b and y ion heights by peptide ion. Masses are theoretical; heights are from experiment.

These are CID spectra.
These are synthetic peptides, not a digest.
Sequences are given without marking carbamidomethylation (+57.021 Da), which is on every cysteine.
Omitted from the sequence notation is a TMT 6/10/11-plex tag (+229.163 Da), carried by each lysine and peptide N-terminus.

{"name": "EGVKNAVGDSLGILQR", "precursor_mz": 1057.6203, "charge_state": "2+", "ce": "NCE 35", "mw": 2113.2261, "peak_mz": [786.483,1328.757,878.518,958.532,970.565,1156.709,986.604,849.993,1128.637,1242.680,1940.122,793.451,872.561,664.882,1599.938,1699.006,1756.028,586.367,699.451,359.213,416.234,515.303,800.473,901.510,906.535,1213.730,1415.789,1528.874,529.346,764.940,1057.600,1585.895,1812.063], "rel": [1.00,0.85,0.39,0.14,0.12,0.11,0.10,0.09,0.08,0.08,0.08,0.07,0.07,0.05,0.05,0.05,0.05,0.04,0.04,0.03,0.03,0.03,0.03,0.03,0.03,0.03,0.03,0.03,0.02,0.02,0.02,0.02,0.02], "ann": ["y7","b9","y15++","y9","b15++","b7","b5","b13++","y11","y12","b15","b12++","b4","b9++","y13","y14","y15","y5","y6","b1","b2","b3","y13++","y8","b14++","b8","b10","b11","y4","b11++","y10","b12","b14"]}

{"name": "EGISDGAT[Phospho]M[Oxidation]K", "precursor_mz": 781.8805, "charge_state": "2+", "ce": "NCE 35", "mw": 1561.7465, "peak_mz": [731.377,832.384,523.311,529.318,376.276,359.213,616.350,859.436,1034.443,416.234,1204.548,704.325,947.411,788.399,1040.450,1187.485], "rel": [1.00,0.39,0.27,0.12,0.09,0.08,0.06,0.06,0.05,0.04,0.04,0.03,0.03,0.02,0.01,0.01], "ann": ["b5","y5","y2","b3","y1","b1","b4","b7","y7","b2","y9","y3","y6","b6","b8","b9"]}

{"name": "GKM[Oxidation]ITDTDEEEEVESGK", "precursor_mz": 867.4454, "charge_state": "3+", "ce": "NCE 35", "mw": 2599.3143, "peak_mz": [649.372,976.482,668.863,926.948,1041.003,520.329,560.825,748.440,797.905,1084.520,433.297,733.384,1264.611,1006.525,877.483,1480.685,1221.691,1135.568,376.276,848.884,1113.030,503.312,611.349,632.809,1120.644,1379.638,452.788,644.450,978.943,1005.617,1595.712,791.485,904.569,1157.572,1336.718,1696.760,396.246,439.245,503.766,568.288,905.426,1465.761,1723.846], "rel": [1.00,0.93,0.81,0.81,0.77,0.69,0.68,0.62,0.41,0.33,0.31,0.29,0.28,0.25,0.23,0.23,0.16,0.15,0.11,0.10,0.07,0.05,0.05,0.05,0.04,0.04,0.03,0.03,0.03,0.03,0.03,0.02,0.02,0.02,0.02,0.02,0.01,0.01,0.01,0.01,0.01,0.01,0.01], "ann": ["y4","b13++","b8++","b12++","b14++","y3","b6++","y5","b10++","b15++","y2","b9++","y9","y7","y6","y11","b7","y8","y1","y13++","b16++","b5++","b7++","y9++","b6","y10","b4++","b2","y15++","b5","y12","b3","b4","y16++","b8","y13","b3++","y6++","y7++","y8++","y14++","b9","b11"]}

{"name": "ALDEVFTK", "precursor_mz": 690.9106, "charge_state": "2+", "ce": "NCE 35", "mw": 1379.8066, "peak_mz": [529.318,852.503,624.392,658.361,376.276,301.207,477.323,757.429,723.460,967.530,1005.545,1080.614,414.291,904.498], "rel": [1.00,0.76,0.40,0.37,0.32,0.26,0.24,0.24,0.22,0.19,0.17,0.17,0.14,0.14], "ann": ["b3","y5","y3","b4","y1","b1","y2","b5","y4","y6","b7","y7","b2","b6"]}

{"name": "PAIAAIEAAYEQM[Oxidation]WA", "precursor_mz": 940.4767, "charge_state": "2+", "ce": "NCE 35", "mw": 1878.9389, "peak_mz": [895.545,1037.619,766.502,1200.683,843.334,914.371,1114.451,966.582,1329.725,582.381,653.418,680.271,985.408,1227.535,1457.784,423.170,1298.572,1604.819,551.228], "rel": [1.00,0.88,0.62,0.62,0.50,0.42,0.38,0.31,0.31,0.23,0.23,0.15,0.15,0.15,0.15,0.12,0.12,0.12,0.08], "ann": ["b7","b9","b6","b10","y6","y7","y9","b8","b11","b4","b5","y5","y8","y10","b12","y3","y11","b13","y4"]}

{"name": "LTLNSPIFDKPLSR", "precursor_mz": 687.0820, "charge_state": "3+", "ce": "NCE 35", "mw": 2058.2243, "peak_mz": [415.276,1230.693,794.479,472.288,758.461,651.393,671.429,858.996,943.064,829.546,944.573,343.254,444.302,546.324,557.386,968.598,1091.641,751.930,808.472,694.909,899.548,1301.778,1115.666], "rel": [1.00,0.29,0.16,0.12,0.10,0.09,0.09,0.09,0.09,0.08,0.05,0.04,0.04,0.04,0.04,0.04,0.04,0.03,0.03,0.02,0.02,0.02,0.01], "ann": ["y5++","b9","b10++","y4","b5","y9++","b4","y13++","b13++","y5","y6","b1","b2","y7++","b3","b7","y7","y11++","y12++","y10++","b12++","y9","b8"]}

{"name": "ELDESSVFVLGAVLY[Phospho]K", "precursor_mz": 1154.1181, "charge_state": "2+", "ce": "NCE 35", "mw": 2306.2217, "peak_mz": [1136.567,1072.600,959.516,376.276,989.499,1348.720,587.324,1235.636,1318.737,619.305,1171.669,732.389,803.398,860.960,902.495,975.015,716.366,831.458,890.430,1476.778,1688.931,1417.806,1405.741,1591.870,1575.847,1720.912,1931.960,752.923,918.473,359.213,586.338,1504.838,1835.939,659.872,796.439,472.297,709.406,1949.023], "rel": [1.00,0.57,0.40,0.34,0.31,0.30,0.27,0.26,0.24,0.20,0.19,0.17,0.17,0.17,0.16,0.15,0.14,0.14,0.14,0.14,0.14,0.13,0.12,0.11,0.10,0.10,0.09,0.08,0.07,0.05,0.05,0.05,0.05,0.04,0.04,0.02,0.02,0.02], "ann": ["b8","y7","y6","y1","b7","b10","b3","b9","y9","y2","y8","y3","b5","y13++","y5","y15++","b4","y4","b6","b12","b14","y10","b11","y12","b13","y13","b15","y11++","y14++","b1","y8++","y11","y14","y9++","y12++","b2","y10++","y15"]}

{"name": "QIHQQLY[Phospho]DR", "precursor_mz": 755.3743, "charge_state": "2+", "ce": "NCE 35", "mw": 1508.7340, "peak_mz": [1335.630,1039.436,471.313,358.229,608.372,736.430,1152.520,668.318,533.176,864.489,977.573,489.290,646.260,432.748,1220.603,610.805,576.763,368.719,520.221,902.377,290.146], "rel": [1.00,0.94,0.72,0.66,0.62,0.53,0.53,0.38,0.35,0.32,0.32,0.26,0.22,0.20,0.18,0.11,0.09,0.03,0.03,0.03,0.02], "ann": ["b8","y7","b2","b1","b3","b4","y8","b8++","y3","b5","b6","b6++","y4","b5++","b7","b7++","y8++","b4++","y7++","y6","y2"]}